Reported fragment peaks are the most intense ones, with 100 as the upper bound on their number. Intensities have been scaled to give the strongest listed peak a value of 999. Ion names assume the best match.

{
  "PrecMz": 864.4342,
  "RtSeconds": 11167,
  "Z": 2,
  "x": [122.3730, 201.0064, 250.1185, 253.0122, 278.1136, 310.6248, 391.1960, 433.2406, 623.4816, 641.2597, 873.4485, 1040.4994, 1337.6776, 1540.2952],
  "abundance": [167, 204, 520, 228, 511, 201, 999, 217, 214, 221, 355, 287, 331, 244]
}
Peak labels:
250.1185 a(2)
278.1136 b(2)
391.1960 b(3)
433.2406 y(4)
1337.6776 y(12)
Match: NYILDQTNVYASAQK, 0.60
Observed mass: 1726.854 Da

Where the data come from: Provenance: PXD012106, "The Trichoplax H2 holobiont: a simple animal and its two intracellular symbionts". Species of origin: Trichoplax sp. H2. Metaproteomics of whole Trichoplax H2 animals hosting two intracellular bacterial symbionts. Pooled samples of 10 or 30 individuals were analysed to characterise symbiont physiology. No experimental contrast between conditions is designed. Protease for the digest: trypsin. Data were collected with HCD fragmentation on Q Exactive.